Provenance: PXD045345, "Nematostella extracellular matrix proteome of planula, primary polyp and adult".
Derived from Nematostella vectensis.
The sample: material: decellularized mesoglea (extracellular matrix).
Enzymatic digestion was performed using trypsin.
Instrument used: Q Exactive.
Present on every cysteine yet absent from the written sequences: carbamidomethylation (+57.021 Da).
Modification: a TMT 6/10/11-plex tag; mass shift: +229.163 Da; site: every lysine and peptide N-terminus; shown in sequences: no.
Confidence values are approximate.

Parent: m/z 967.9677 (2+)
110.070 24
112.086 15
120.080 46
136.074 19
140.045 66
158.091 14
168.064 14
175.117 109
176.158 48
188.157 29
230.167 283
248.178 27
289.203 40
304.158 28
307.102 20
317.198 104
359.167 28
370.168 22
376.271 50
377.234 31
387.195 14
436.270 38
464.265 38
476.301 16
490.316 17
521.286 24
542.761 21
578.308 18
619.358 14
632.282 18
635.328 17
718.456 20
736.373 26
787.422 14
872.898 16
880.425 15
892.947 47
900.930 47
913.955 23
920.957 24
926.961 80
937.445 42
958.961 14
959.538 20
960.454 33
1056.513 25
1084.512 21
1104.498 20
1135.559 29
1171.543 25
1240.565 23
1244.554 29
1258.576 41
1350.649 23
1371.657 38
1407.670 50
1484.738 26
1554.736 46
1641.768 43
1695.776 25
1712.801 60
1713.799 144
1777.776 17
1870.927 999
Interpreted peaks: 230.17 cleaved tag; 175.12 y1; 317.20 b1; 1407.67 y15-CH4SO; 1554.74 y16-CH4SO; 120.08 imm(F); 937.45 b9; 1258.58 b12; 289.20 a1; 436.27 a2; 464.27 b2; 1371.66 b13; 1135.56 y11-CH4SO; 304.16 y2; 736.37 b6; 1484.74 b14; 1171.54 b11; 1056.51 a10; 521.29 b3; 1240.57 b12-H2O; 1350.65 y14-CH4SO; 1084.51 b10; 578.31 b4; 635.33 b5; 880.43 b8; 112.09 imm(R-NH3); 387.20 y3-CH4SO; 158.09 y1-NH3; 787.42 y7-CH4SO; 958.96 parent-H2O++
Leading candidate: SFGGGTGSGFSSLLM[Oxidation]ER (high)
Modified residues: oxidation on M15 | Precursor mass error: -10.2 ppm | Matched intensity: 37% | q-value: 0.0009 | Measured neutral mass: 1933.921 Da | Termini: one end was not made by the enzyme